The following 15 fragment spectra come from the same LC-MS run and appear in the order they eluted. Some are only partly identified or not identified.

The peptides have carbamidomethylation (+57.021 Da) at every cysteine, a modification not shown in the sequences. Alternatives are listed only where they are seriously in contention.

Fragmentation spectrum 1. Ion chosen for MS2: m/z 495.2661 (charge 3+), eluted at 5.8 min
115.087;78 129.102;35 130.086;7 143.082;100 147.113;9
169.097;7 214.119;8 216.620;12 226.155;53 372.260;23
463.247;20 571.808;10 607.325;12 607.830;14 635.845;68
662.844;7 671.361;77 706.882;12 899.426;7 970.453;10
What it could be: {"AAAGAEDRPATTPKK": 0.99}
Residues whose order the peaks leave open: E6-T12, P13-K14
Fragment matches:
115.09  a2
129.10  y1-H2O
130.09  y1-NH3
143.08  b2
147.11  y1
169.10  int(PA)
214.12  b3
226.16  int(PK)
372.26  y3
571.81  y10^2
607.33  y11^2
607.83  y11^2 iso1
635.85  y12^2
662.84  y13-NH3^2
671.36  y13^2
706.88  y14^2

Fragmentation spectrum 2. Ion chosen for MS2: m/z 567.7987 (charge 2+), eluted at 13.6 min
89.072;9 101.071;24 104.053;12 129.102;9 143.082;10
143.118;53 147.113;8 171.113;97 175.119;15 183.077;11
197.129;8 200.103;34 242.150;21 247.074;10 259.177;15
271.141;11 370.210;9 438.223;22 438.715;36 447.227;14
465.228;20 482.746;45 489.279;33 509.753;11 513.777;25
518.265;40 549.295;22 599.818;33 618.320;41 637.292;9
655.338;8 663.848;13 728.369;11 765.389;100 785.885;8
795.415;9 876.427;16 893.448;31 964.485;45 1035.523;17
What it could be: {"VAAQFEGREK": 0.99}
Residues whose order the peaks leave open: G7-E9
Fragment matches:
101.07  immonium Q
129.10  y1-H2O
143.08  int(AA)
143.12  a2
147.11  y1
171.11  b2
200.10  int(AQ)
242.15  b3
271.14  int(AAQ)
370.21  b4
438.22  y7-H2O^2
438.72  y7-NH3^2
447.23  y7^2
482.75  y8^2
489.28  y4
509.75  y9-NH3^2
518.27  y9^2
618.32  y5
765.39  y6
876.43  y7-NH3
893.45  y7
964.49  y8
1035.52  y9

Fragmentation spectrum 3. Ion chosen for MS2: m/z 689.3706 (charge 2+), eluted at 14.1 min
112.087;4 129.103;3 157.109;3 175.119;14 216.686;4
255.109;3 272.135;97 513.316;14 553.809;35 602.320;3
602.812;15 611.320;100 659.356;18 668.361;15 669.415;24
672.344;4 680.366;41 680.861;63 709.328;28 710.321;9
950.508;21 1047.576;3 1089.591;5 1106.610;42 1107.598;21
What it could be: {"RDPGPADRPLAGR": 0.90}
Residues whose order the peaks leave open: P3-D7, P9-G12
Fragment matches:
112.09  immonium R-NH3
157.11  y1-H2O
175.12  y1
255.11  b2-NH3
272.14  b2
513.32  y5
553.81  y11^2
602.32  b12^2
602.81  y12-NH3^2
611.32  y12^2
669.42  y6
680.37  precursor-H2O^2
680.86  precursor-NH3^2
709.33  b7
1089.59  y11-NH3
1106.61  y11

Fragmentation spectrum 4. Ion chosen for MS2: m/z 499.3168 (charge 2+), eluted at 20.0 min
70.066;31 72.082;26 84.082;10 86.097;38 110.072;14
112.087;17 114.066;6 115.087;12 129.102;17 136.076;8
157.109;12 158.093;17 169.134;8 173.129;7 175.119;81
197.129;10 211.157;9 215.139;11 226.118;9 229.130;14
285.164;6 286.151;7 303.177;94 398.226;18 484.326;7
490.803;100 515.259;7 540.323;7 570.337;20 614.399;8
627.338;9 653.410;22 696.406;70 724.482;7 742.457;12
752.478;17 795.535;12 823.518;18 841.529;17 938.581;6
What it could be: {"RVQGVLVAR": 0.99}
Residues whose order the peaks leave open: G4-V5
Fragment matches:
72.08  immonium V
86.10  immonium L/I
112.09  immonium R-NH3
157.11  y1-H2O
158.09  y1-NH3
175.12  y1
229.13  y2-NH3
490.80  precursor-NH3^2
540.32  b5
614.40  y6
653.41  b6
724.48  a7
742.46  y7
752.48  b7
823.52  b8
841.53  y8

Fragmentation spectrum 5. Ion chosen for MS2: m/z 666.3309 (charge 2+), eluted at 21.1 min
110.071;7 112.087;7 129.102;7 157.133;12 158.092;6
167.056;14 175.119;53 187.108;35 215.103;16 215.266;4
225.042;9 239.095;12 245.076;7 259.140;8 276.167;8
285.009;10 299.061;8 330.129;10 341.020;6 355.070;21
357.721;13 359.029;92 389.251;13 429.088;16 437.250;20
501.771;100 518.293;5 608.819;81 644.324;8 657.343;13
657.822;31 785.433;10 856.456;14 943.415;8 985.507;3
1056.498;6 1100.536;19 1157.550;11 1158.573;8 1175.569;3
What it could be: {"DVDEAQREITR": 0.99}
Residues whose order the peaks leave open: A5-R7
Fragment matches:
112.09  immonium R-NH3
158.09  y1-NH3
175.12  y1
187.11  a2
215.10  b2
245.08  int(DE)
259.14  y2-NH3
276.17  y2
330.13  b3
389.25  y3
437.25  y7^2
501.77  y8^2
518.29  y4
608.82  y10^2
657.82  precursor-NH3^2
785.43  y6-NH3
943.42  b8
985.51  y8-NH3
1056.50  b9
1100.54  y9-NH3
1157.55  b10

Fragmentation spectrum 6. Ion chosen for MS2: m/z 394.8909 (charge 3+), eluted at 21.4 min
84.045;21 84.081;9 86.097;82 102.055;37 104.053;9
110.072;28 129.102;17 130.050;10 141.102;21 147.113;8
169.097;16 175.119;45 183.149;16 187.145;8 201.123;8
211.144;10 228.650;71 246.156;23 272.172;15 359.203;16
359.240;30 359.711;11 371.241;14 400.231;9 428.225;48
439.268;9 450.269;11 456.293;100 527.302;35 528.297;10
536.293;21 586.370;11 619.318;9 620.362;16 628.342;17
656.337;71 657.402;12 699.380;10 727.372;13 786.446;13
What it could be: {"ARAEVEAPLAR": 0.99}
Residues whose order the peaks leave open: A1-E4, V5-E6
Fragment matches:
84.05  immonium E-H2O
86.10  immonium L/I
102.06  immonium E
141.10  int(AP-CO)
169.10  int(AP)
175.12  y1
183.15  int(PL-CO)
211.14  int(PL)
228.65  y4^2
246.16  y2
359.24  y3
400.23  a4
428.23  b4
439.27  y4-NH3
456.29  y4
628.34  a6
656.34  b6
699.38  a7
727.37  b7

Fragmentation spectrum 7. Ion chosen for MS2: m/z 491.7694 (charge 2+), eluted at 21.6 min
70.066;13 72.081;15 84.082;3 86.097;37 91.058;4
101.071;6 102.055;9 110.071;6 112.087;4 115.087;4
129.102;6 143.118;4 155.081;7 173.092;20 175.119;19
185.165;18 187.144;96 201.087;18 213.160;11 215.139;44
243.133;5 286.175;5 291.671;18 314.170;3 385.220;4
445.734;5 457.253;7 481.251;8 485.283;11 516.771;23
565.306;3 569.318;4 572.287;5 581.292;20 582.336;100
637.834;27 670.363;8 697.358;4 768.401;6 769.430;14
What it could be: {"TLADPPAAAR": 0.99}
Residues whose order the peaks leave open: T1-L2, P6-A9
Fragment matches:
70.07  immonium P
86.10  immonium L/I
112.09  immonium R-NH3
175.12  y1
187.14  a2
215.14  b2
286.18  b3
291.67  y6^2
485.28  y5
565.31  y6-NH3
582.34  y6
697.36  y7
768.40  y8

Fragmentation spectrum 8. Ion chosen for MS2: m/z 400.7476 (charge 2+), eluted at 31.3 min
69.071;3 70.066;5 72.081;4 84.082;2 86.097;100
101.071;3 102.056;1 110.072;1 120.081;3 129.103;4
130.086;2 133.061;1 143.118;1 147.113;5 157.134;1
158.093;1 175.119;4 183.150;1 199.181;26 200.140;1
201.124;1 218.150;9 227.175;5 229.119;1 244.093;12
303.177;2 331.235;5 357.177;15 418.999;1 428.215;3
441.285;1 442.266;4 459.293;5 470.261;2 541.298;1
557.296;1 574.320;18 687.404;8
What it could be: {"ILDQLAK": 0.65, "LLDQIAK": 0.35}
These differ only by I and L, which have the same mass.
Fragment matches (best match):
84.08  immonium K-NH3
86.10  immonium L/I
101.07  immonium Q
129.10  y1-H2O
130.09  y1-NH3
147.11  y1
199.18  a2
200.14  y2-H2O
201.12  y2-NH3
218.15  y2
227.18  b2
229.12  int(LD)
244.09  int(DQ)
331.24  y3
357.18  int(LDQ)
428.22  int(DQLA)
441.29  y4-H2O
442.27  y4-NH3
459.29  y4
470.26  b4
557.30  y5-NH3
574.32  y5
687.40  y6

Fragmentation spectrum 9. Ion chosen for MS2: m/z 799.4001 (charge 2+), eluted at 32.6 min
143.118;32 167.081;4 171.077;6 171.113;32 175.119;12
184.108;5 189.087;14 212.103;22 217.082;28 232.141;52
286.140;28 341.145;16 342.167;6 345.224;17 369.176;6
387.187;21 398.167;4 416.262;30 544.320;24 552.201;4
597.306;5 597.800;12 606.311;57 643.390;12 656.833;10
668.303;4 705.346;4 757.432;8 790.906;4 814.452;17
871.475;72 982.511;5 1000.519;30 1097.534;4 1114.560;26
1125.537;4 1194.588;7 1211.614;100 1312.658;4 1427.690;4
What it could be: {"GLDTPNEGGNVQAIGR": 0.99}
Residues whose order the peaks leave open: G1-L2
Fragment matches:
143.12  a2
171.11  b2
175.12  y1
184.11  int(PN-CO)
189.09  int(DT-CO)
212.10  int(PN)
217.08  int(DT)
232.14  y2
286.14  b3
341.15  int(PNE)
345.22  y3
369.18  b4-H2O
387.19  b4
398.17  int(PNEG)
416.26  y4
544.32  y5
597.31  y12-H2O^2
597.80  y12-NH3^2
606.31  y12^2
643.39  y6
656.83  y13^2
705.35  y14-H2O^2
757.43  y7
814.45  y8
871.48  y9
982.51  y10-H2O
1000.52  y10
1097.53  y11-NH3
1114.56  y11
1194.59  y12-NH3
1211.61  y12
1312.66  y13
1427.69  y14

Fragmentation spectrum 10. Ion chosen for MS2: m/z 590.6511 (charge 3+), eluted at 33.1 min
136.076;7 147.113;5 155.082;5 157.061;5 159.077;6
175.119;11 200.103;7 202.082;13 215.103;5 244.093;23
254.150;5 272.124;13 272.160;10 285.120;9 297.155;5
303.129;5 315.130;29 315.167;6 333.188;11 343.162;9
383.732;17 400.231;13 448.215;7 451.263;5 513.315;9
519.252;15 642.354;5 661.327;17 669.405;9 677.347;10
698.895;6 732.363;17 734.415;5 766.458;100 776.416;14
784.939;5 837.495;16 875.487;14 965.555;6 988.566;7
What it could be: {"SNTAIASHLVVSSGAVEK": 0.99}
Residues whose order the peaks leave open: S1-N2, A6-H8, S12-E17
Fragment matches:
147.11  y1
202.08  b2
285.12  b3-H2O
303.13  b3
315.17  int(SGAV)
642.35  y13^2
677.35  y7
698.90  y14^2
734.42  y15^2
776.42  y8
784.94  y16^2
875.49  y9
988.57  y10
Probable co-eluting peptide: SAIYTTSDAQAAAADASR, charge 3, m/z 590.61; its peaks: b2 159.08, y1 175.12, b3 272.16, y3 333.19, y4 448.22, y5 519.25, y7 661.33, y8 732.36

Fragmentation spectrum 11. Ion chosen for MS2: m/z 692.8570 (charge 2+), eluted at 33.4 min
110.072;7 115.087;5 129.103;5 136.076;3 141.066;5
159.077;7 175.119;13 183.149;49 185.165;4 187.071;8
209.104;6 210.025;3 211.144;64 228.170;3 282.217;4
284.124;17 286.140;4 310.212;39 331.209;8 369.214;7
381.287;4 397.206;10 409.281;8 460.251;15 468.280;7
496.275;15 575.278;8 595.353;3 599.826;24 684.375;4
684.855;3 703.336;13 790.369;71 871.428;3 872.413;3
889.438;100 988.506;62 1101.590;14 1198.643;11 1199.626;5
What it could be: {"GEPLVVSQDEGVR": 0.99}
Residues whose order the peaks leave open: G1-E2, G11-V12
Fragment matches:
159.08  a2
175.12  y1
183.15  int(PL-CO)
187.07  b2
211.14  int(PL)
284.12  b3
286.14  int(EGV)
310.21  int(PLV)
331.21  y3
369.21  a4
397.21  b4
409.28  int(PLVV)
460.25  y4
468.28  a5
496.28  b5
575.28  y5
599.83  y11^2
703.34  y6
790.37  y7
871.43  y8-H2O
872.41  y8-NH3
889.44  y8
988.51  y9
1101.59  y10
1198.64  y11

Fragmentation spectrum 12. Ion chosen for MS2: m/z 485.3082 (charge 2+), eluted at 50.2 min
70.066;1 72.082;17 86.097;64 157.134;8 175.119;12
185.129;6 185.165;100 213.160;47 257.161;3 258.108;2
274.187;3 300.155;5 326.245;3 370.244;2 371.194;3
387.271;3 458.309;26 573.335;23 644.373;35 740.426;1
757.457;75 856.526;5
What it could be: {"LVLADALVR": 0.99}
Residues whose order the peaks leave open: none
Fragment matches:
72.08  immonium V
86.10  immonium L/I
157.13  int(LA-CO)
175.12  y1
185.13  int(LA)
185.17  a2
213.16  b2
257.16  y2-NH3
258.11  int(ADA)
274.19  y2
300.16  int(LAD)
326.25  b3
370.24  y3-NH3
371.19  int(LADA)
387.27  y3
458.31  y4
573.34  y5
644.37  y6
740.43  y7-NH3
757.46  y7
856.53  y8

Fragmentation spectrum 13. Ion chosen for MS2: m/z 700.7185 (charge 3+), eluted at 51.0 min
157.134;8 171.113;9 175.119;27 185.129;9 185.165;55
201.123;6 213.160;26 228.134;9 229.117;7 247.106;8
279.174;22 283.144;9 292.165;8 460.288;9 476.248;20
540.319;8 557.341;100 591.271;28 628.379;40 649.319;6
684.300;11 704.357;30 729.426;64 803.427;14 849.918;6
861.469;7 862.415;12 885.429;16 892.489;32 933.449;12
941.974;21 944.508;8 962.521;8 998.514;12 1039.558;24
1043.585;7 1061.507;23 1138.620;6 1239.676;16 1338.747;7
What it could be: {"IVEEYKVTVFYTAPTAIR": 0.99}
Residues whose order the peaks leave open: I1-V2, E3-K6, T15-I17
Fragment matches:
157.13  int(AI-CO)
175.12  y1
185.13  int(AI)
185.17  a2
201.12  int(VT)
213.16  b2
229.12  int(VE)
279.17  y5^2
292.17  int(YK)
460.29  y4
540.32  y5-NH3
557.34  y5
628.38  y6
729.43  y7
861.47  b7
892.49  y8
962.52  b8
1039.56  y9
1043.59  b9-H2O
1138.62  y10
1239.68  y11
1338.75  y12

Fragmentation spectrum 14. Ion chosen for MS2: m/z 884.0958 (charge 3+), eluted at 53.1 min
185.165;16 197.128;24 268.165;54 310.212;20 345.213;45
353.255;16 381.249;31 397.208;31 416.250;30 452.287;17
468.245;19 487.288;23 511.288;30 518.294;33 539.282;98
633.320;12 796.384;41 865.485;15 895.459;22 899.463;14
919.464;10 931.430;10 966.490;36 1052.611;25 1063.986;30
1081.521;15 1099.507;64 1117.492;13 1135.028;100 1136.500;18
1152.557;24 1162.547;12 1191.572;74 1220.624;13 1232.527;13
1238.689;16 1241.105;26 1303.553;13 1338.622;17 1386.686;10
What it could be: {"LRDAGSGELWAGQFDQSGIECVVR": 0.60}
Fragment matches:
899.46  b9
919.46  y8
1162.55  y10

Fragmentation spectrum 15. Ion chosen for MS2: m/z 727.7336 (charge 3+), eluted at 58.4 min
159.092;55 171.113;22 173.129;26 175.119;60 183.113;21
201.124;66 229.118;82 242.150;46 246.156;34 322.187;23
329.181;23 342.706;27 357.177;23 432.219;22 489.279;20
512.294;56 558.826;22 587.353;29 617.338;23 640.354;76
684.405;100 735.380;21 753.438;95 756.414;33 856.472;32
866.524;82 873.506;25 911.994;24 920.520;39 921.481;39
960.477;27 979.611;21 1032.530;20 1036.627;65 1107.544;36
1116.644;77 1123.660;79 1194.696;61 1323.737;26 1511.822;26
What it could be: {"IDLQSLSTEASGLLLQSHLR": 0.99}
Residues whose order the peaks leave open: I1-D2, L3-Q4, S5-L6, S7-T8, S17-L19
Fragment matches:
171.11  int(GL)
175.12  y1
201.12  a2
229.12  b2
242.15  int(LQ)
329.18  int(LQS)
357.18  int(DLQ)
512.29  y4
640.35  y5
753.44  y6
756.41  y14^2
856.47  y16^2
866.52  y7
911.99  y17-NH3^2
979.61  y8
1036.63  y9
1123.66  y10
1194.70  y11
1323.74  y12
1511.82  y14

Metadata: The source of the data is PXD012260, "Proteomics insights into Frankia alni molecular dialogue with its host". Organism(s): Frankia alni ACN14a. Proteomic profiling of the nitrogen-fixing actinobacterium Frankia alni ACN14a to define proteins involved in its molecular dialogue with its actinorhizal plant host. The sample: strain: ACN14a. Enzyme used for proteolysis: trypsin. The instrument was Q Exactive.